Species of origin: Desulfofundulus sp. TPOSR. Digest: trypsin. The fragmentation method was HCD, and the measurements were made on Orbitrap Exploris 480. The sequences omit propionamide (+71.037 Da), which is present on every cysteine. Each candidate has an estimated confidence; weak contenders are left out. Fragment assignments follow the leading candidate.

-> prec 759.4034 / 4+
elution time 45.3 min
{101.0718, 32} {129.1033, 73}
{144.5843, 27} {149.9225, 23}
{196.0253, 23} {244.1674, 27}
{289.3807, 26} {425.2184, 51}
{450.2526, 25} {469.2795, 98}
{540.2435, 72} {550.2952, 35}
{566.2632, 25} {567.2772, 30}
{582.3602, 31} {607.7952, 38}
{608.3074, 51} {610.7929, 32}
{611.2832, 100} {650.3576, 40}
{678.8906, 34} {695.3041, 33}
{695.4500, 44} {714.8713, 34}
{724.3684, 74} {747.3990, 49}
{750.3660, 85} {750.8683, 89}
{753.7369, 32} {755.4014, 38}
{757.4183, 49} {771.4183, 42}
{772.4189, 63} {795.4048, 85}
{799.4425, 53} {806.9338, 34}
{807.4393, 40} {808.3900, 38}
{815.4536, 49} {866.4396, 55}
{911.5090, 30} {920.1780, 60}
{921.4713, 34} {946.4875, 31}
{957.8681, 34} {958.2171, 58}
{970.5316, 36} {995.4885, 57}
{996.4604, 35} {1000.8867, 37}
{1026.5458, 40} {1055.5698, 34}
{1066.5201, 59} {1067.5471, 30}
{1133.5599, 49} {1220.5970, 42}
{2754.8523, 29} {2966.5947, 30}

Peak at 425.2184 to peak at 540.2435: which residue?
The residue mass of aspartate (D) is 115.0269, which matches the gap of 115.0251.

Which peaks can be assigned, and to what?
425.2184 (y3) | 540.2435 (y4) | 611.2832 (y5) | 724.3684 (y6) | 795.4048 (y7) | 866.4396 (y8) | 995.4885 (y9) | 1066.5201 (y10) | 799.4425 (b7) | 550.2952 (b10++) | 714.8713 (b13++) | 771.4183 (b14++) | 806.9338 (b15++) | 747.3990 (b21+++) | 807.4393 (b15++ iso1)

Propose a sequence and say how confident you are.
RIGIETEGKDDITLAKEVAEAALADYSR (very high)

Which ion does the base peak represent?
m/z 611.2832 is due to y5, that is, the last 5 residues (ADYSR), charge 1+.

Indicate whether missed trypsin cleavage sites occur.
Missed sites: 3, after R1, K9 and K16.

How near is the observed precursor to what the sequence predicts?
Since the calculated m/z is 759.3977, the error works out to +7.5 ppm.

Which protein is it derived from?
Carbon monoxide dehydrogenase (SAMN02745219_00985, A0A1M6DNM0, Desulfofundulus thermosubterraneus), residues 149 to 176.